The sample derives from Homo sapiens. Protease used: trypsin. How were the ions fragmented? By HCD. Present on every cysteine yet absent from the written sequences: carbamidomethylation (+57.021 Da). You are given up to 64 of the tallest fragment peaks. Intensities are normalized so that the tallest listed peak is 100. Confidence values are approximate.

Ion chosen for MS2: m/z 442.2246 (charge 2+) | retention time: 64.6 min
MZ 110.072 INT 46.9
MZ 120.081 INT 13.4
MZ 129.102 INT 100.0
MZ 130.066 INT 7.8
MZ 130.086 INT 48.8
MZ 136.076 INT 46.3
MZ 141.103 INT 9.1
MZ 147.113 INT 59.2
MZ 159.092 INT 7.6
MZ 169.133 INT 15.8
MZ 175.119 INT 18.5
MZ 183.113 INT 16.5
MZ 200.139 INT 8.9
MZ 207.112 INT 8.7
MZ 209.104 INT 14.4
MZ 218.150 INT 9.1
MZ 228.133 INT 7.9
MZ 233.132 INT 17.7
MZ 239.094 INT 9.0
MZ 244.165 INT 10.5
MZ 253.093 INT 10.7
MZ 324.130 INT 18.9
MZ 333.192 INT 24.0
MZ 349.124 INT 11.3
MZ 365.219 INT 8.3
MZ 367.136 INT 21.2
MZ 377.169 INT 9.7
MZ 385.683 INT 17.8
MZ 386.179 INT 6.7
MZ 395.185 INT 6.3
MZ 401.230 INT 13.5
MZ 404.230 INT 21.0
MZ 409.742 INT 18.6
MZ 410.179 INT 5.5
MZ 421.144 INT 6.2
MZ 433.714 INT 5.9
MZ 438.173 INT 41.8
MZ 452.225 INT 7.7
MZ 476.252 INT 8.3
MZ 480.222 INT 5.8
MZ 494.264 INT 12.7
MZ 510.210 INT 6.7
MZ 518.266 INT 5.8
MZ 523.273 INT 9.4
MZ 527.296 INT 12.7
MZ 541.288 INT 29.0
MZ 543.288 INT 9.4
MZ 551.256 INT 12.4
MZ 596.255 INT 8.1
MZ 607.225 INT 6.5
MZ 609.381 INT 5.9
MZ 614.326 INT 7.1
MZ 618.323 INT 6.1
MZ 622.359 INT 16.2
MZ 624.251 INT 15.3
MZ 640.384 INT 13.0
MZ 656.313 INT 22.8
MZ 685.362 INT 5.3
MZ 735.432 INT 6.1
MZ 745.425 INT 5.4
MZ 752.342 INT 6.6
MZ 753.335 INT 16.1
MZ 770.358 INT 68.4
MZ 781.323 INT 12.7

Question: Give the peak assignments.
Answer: 110.072 = immonium H | 129.102 = y1-18 | 130.086 = y1-17 | 147.113 = y1 | 159.092 = immonium W | 200.139 = a2 | 228.133 = b2 | 324.130 = internal N(deam)HA | 333.192 = y2 | 367.136 = internal NN(deam)H | 377.169 = y6-17^2+ | 385.683 = y6^2+ | 395.185 = internal HAW | 404.230 = y3 | 433.714 = precursor-17^2+ | 438.173 = internal NN(deam)HA | 452.225 = a4 | 480.222 = b4 | 510.210 = internal N(deam)HAW | 541.288 = y4 | 551.256 = b5 | 656.313 = y5 | 753.335 = y6-17 | 770.358 = y6

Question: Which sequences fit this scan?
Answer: INN(deam)HAWK - 99%

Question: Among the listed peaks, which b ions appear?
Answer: b2, b4 and b5.